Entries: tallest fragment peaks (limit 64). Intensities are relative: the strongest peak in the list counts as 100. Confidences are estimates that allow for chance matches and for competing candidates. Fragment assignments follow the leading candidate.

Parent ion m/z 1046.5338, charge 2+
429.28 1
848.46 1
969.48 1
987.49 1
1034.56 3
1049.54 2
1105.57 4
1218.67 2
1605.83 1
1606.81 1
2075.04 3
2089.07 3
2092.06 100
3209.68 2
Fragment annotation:
- 429.28: y4
- 848.46: y7
- 969.48: b9-H2O
- 987.49: b9
- 1034.56: y8
- 1105.57: y9
- 1218.67: y10
- 2092.06: precursor
Best hit: [Carbamidomethyl]-ASQGISSWLAWYQQKPGK (long shot)
Measured neutral mass: 2091.053 Da

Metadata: Organism: Homo sapiens. Proteins were subjected to digestion with trypsin. MS used: maXis.